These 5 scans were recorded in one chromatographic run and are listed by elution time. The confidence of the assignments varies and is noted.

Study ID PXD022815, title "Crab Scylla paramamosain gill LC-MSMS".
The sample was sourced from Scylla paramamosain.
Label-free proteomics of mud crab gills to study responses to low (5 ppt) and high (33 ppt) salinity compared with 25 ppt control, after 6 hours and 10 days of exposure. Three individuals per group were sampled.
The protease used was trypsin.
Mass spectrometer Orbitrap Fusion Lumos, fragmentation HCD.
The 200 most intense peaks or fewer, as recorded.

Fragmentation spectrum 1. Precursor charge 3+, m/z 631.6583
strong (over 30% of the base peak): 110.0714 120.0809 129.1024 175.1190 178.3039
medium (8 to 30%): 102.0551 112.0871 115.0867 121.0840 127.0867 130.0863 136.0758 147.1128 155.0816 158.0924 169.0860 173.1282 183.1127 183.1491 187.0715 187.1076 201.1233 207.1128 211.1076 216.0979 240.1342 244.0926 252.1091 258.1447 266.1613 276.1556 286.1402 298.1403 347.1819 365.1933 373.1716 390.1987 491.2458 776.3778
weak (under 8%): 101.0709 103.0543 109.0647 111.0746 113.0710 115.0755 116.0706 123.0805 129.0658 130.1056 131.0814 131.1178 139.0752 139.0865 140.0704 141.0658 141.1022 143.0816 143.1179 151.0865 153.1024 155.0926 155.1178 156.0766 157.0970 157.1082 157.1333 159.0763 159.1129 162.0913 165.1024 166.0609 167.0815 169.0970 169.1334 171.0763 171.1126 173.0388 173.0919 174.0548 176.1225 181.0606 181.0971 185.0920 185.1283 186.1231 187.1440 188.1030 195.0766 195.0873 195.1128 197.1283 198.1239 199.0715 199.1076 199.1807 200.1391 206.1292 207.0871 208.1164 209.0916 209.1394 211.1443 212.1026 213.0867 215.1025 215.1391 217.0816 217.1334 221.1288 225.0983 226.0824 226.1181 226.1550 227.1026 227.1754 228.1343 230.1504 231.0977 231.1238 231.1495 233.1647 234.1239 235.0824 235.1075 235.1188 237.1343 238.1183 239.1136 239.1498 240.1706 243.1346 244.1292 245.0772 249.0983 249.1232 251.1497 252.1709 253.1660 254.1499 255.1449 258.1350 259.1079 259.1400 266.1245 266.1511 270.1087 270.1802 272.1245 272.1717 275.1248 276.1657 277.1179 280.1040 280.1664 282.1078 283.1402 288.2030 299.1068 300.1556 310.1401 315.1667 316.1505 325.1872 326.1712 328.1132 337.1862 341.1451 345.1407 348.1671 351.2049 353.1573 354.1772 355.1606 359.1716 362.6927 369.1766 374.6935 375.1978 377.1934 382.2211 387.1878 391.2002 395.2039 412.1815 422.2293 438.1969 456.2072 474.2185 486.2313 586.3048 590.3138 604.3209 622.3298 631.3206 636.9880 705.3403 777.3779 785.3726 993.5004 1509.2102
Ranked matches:
1. LNHKEFSFIADVTNEK with an M+1 precursor (99%)
Modifications: none
Organism: Scylla paramamosain
Fragment matches: 120.0809 immonium F, 110.0714 immonium H, 129.1024 y1-H2O, 258.1447 y2-H2O, 147.1128 y1, 365.1933 b3, 276.1556 y2, 491.2458 y4, 102.0551 immonium E, 130.0863 y1-NH3, 298.1403 int(DVT-H2O), 373.1716 y3-NH3, 390.1987 y3, 776.3778 y7, 347.1819 b3-H2O, 286.1402 int(ADV), 121.0840 immonium F M+1, 211.1076 b2-NH3, 300.1556 int(IAD), 590.3138 y5, 348.1671 b3-NH3, 345.1407 int(TNE), 622.3298 b5, 777.3779 y7 M+1, 705.3403 y6, 316.1505 int(DVT), 474.2185 y4-NH3, 200.1391 a2, 387.1878 int(ADVT), 130.1056 y1-H2O M+1, 228.1343 b2, 315.1667 int(VTN), 377.1934 int(HKE-H2O), 631.3206 parent(3+), 604.3209 b5-H2O, 111.0746 immonium H M+1, 391.2002 y3 M+1, 395.2039 int(HKE)

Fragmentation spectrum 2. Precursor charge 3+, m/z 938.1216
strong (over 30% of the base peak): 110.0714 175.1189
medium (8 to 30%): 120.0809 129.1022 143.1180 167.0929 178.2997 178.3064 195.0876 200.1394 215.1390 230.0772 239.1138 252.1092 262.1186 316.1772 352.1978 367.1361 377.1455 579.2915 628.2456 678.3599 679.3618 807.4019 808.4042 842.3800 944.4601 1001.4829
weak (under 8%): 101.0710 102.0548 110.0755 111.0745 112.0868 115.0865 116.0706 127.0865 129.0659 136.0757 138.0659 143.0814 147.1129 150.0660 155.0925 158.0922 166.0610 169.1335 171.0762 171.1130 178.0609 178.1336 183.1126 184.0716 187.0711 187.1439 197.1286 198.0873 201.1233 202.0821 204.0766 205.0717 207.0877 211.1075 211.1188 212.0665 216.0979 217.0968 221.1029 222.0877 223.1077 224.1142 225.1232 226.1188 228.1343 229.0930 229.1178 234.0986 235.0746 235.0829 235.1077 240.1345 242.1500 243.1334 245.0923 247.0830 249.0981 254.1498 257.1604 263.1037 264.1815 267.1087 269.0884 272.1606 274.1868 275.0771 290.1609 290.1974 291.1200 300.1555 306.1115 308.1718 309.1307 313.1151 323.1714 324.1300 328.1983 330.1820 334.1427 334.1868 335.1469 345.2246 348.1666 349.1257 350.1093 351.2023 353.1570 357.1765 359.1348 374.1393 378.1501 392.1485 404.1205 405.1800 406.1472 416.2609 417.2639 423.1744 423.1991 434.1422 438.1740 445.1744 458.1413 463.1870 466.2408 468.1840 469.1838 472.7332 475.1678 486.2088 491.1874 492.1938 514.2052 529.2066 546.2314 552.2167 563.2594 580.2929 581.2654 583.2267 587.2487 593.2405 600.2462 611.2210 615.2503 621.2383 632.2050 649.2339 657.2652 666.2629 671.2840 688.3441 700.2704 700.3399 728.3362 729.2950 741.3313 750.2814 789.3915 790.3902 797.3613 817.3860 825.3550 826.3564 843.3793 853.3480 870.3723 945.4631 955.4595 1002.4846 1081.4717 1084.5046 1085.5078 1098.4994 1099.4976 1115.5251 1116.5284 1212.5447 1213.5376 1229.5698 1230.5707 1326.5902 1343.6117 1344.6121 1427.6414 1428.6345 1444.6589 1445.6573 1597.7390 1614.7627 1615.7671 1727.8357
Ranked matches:
1. LTHNDFNIEIGITNNN(deam)GHEVMATVR with an M+2 precursor (65%)
2. LTHNDFNIEIGITN(deam)NNGHEVMATVR with an M+2 precursor (15%)
3. LTHNDFNIEIGITNN(deam)NGHEVMATVR with an M+2 precursor (10%)
Organism: Scylla paramamosain
Fragment matches (first sequence): 110.0714 immonium H, 175.1189 y1, 120.0809 immonium F, 367.1361 int(HND), 842.3800 b7, 377.1455 int(NDF), 352.1978 b3, 215.1390 b2, 197.1286 b2-H2O, 324.1300 int(GHE), 581.2654 b5, 334.1868 b3-H2O, 466.2408 b4, 825.3550 b7-NH3, 257.1604 y2-NH3, 102.0548 immonium E, 843.3793 b7 M+1, 158.0922 y1-NH3, 955.4595 b8, 254.1498 int(GIT-H2O), 728.3362 b6, 353.1570 int(THN), 274.1868 y2, 468.1840 int(THND), 272.1606 int(GIT), 378.1501 int(NDF) M+1, 187.1439 a2, 1084.5046 b9, 514.2052 int(HNDF), 491.1874 int(NDFN), 826.3564 b7-NH3 M+1, 700.3399 a6, 112.0868 immonium R-NH3, 111.0745 immonium H M+1, 300.1555 int(EIG), 563.2594 b5-H2O, 1085.5078 b9 M+1, 423.1991 int(GHEV), 330.1820 y6-NH3(2+), 335.1469 int(THN-H2O), 357.1765 int(NIE)

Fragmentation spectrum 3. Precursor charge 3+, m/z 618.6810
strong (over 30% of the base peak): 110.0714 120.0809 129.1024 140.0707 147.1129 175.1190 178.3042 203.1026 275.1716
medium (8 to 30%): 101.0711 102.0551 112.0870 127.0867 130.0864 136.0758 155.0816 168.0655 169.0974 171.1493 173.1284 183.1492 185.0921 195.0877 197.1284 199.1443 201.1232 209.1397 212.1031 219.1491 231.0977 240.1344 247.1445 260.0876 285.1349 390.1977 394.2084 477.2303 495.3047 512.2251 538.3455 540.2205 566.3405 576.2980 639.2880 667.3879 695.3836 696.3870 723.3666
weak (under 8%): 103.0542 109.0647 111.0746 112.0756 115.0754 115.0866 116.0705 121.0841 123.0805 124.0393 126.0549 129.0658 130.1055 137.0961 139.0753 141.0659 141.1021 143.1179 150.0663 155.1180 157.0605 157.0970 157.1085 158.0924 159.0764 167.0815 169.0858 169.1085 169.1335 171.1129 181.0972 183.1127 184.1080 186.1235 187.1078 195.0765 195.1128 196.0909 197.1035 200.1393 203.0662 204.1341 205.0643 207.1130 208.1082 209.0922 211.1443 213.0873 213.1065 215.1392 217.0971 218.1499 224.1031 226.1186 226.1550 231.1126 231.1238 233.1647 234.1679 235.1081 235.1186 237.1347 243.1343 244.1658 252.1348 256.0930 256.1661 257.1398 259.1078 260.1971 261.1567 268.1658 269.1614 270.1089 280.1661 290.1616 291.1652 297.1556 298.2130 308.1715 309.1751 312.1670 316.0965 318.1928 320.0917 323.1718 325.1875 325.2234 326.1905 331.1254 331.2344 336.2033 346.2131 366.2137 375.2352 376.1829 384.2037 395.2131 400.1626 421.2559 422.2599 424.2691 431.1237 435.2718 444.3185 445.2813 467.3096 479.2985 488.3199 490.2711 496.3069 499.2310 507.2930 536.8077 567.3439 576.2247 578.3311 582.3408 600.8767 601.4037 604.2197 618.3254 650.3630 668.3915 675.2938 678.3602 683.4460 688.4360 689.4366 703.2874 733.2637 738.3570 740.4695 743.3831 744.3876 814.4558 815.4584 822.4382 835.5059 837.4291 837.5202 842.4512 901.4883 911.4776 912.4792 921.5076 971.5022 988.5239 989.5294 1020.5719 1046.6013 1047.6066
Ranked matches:
1. RGPIAAEFSSPGPAAIALK with an M+1 precursor (85%)
Modifications: none
Organism: Scylla paramamosain
Fragment matches: 120.0809 immonium F, 129.1024 y1-H2O, 147.1129 y1, 130.0864 y1-NH3, 695.3836 b7, 667.3879 a7, 102.0551 immonium E, 566.3405 b6, 538.3455 a6, 696.3870 b7 M+1, 495.3047 b5, 112.0870 immonium R-NH3, 668.3915 a7 M+1, 814.4558 a8, 467.3096 a5, 121.0841 immonium F M+1, 567.3439 b6 M+1, 740.4695 y8, 911.4776 b9-H2O, 260.1971 y2, 837.5202 y9, 683.4460 y7, 331.2344 y3, 496.3069 b5 M+1, 444.3185 y4, 842.4512 b8, 815.4584 a8 M+1, 197.1035 b2-NH3, 678.3602 b7-NH3, 424.2691 b4, 912.4792 b9-H2O M+1, 130.1055 y1-H2O M+1

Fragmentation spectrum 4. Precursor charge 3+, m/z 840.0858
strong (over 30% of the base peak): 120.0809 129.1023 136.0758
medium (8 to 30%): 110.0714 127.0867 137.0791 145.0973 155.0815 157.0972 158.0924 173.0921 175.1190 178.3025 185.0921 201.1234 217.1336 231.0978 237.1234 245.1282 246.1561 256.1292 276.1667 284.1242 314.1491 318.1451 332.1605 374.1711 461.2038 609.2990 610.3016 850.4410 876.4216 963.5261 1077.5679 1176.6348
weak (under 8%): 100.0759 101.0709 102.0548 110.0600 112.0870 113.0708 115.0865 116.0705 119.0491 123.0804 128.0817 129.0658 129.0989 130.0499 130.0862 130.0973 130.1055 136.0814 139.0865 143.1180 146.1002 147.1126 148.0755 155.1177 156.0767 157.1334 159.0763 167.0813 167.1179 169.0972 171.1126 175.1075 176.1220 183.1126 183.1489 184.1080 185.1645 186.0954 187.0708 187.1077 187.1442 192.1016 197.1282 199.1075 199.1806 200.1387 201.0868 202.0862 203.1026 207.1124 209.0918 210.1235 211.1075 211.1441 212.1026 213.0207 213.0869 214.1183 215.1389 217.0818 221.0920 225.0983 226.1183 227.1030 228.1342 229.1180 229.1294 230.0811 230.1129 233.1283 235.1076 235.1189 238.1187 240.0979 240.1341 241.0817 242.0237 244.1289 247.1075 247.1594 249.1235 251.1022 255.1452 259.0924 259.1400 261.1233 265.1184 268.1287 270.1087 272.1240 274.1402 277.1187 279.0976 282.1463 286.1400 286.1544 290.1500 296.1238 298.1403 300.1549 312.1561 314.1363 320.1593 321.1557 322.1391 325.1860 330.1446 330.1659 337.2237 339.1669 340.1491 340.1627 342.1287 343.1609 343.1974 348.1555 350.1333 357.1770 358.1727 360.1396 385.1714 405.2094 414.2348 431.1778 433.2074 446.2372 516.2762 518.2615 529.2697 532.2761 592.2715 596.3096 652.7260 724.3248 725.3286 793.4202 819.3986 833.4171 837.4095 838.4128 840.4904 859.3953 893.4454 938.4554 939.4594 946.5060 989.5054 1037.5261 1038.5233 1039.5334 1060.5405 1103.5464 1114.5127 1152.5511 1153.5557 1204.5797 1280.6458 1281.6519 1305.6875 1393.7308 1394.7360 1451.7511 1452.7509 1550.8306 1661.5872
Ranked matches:
1. ATYTTATEEVGLKDVTLDYAEAR with an M+1 precursor (99%)
Modifications: none
Organism: Scylla paramamosain
Fragment matches: 136.0758 immonium Y, 175.1190 y1, 246.1561 y2, 145.0973 a2, 173.0921 b2, 158.0924 y1-NH3, 155.0815 b2-H2O, 137.0791 immonium Y M+1, 256.1292 int(TTA-H2O), 318.1451 b3-H2O, 1038.5233 y9 M+1, 938.4554 y8, 1281.6519 y11 M+1, 102.0548 immonium E, 1037.5261 y9, 1152.5511 y10, 1153.5557 y10 M+1, 229.1294 y2-NH3, 360.1396 int(TEE), 330.1659 int(TLD), 1280.6458 y11, 724.3248 y6, 819.3986 y7-H2O, 268.1287 int(EVG-H2O), 1039.5334 y9 M+2, 446.2372 y4, 837.4095 y7, 342.1287 int(TEE-H2O), 414.2348 int(GLKD), 112.0870 immonium R-NH3, 939.4594 y8 M+1, 350.1333 int(DYA), 725.3286 y6 M+1, 312.1561 int(TLD-H2O), 272.1240 int(AEA), 247.1594 y2 M+1, 1394.7360 y12 M+1, 592.2715 y5-NH3, 176.1220 y1 M+1, 274.1402 int(TTA), 838.4128 y7 M+1, 286.1400 int(EVG), 431.1778 int(ATEE), 343.1974 int(KDV), 1393.7308 y12, 146.1002 a2 M+1, 358.1727 y3-NH3

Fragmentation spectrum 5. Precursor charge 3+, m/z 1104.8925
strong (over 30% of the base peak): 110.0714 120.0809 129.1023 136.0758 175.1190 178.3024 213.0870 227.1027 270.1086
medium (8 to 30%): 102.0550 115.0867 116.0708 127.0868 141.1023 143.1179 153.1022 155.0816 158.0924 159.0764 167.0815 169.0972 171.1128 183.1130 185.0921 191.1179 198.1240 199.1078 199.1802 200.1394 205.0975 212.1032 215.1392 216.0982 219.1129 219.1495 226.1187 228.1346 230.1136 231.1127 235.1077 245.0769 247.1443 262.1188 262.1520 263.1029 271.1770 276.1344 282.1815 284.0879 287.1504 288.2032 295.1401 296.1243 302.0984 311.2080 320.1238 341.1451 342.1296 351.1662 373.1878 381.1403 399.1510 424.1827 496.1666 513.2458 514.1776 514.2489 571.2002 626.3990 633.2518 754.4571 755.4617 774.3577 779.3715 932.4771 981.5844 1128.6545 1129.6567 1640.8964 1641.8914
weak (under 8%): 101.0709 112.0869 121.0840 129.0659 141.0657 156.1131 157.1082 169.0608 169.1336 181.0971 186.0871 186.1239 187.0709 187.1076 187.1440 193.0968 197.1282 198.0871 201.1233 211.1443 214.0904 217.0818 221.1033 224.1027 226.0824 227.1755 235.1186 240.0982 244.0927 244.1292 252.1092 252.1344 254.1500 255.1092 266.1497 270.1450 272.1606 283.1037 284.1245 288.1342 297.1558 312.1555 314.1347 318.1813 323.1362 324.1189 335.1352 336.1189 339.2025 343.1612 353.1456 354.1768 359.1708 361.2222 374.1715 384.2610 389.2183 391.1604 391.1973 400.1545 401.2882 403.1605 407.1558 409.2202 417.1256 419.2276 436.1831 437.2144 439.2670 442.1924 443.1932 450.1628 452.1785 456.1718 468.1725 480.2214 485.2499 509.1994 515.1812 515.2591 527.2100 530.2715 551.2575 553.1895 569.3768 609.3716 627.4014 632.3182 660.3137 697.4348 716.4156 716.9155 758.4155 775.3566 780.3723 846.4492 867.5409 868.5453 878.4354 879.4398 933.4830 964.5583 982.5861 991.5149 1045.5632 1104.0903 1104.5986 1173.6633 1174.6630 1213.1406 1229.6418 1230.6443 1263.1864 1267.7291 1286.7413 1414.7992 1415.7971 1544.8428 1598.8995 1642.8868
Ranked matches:
1. AGPDEGDFVAFGLTGGYPEFRFNIGAGPAIIR with an M+1 precursor (90%)
Modifications: none
Organism: Scylla paramamosain
Fragment matches: 120.0809 immonium F, 175.1190 y1, 270.1086 int(GPD), 136.0758 immonium Y, 226.1187 b3, 514.1776 int(PDEGD), 342.1296 int(PDE), 276.1344 int(AFG), 754.4571 y8, 399.1510 int(GPDE), 158.0924 y1-NH3, 320.1238 int(GDF), 302.0984 int(DEG), 1641.8914 y15-NH3 M+1, 1128.6545 y11, 284.0879 int(DEG-H2O), 216.0982 int(TGG), 755.4617 y8 M+1, 1640.8964 y15-NH3, 288.2032 y2, 626.3990 y6, 282.1815 int(PAI), 1129.6567 y11 M+1, 341.1451 b4, 102.0550 immonium E, 271.1770 y2-NH3, 198.1240 a3, 981.5844 y10, 374.1715 int(PEF), 339.2025 int(GPAI), 867.5409 y9, 297.1558 int(AGPA), 982.5861 y10 M+1, 323.1362 b4-H2O, 121.0840 immonium F M+1, 318.1813 int(FVA), 609.3716 y6-NH3, 186.0871 int(GAG), 129.0659 b2, 112.0869 immonium R-NH3, 198.0871 int(TGG-H2O), 417.1256 int(DEGD), 515.1812 int(PDEGD) M+1, 697.4348 y7, 1415.7971 y13-NH3 M+1, 254.1500 int(GLT-H2O), 716.9155 y13(2+) M+1, 272.1606 int(GLT), 1267.7291 y12-NH3, 157.1082 y1-H2O, 1414.7992 y13-NH3, 569.3768 y5, 419.2276 int(FGLT), 868.5453 y9 M+1, 452.1785 b5-H2O, 324.1189 int(PDE-H2O), 101.0709 a2, 964.5583 y10-NH3, 384.2610 y3-NH3, 389.2183 int(AFGL), 716.4156 y13(2+), 527.2100 b6, 530.2715 int(PEFR), 1642.8868 y15-NH3 M+2, 509.1994 b6-H2O, 401.2882 y3, 400.1545 int(GPDE) M+1, 627.4014 y6 M+1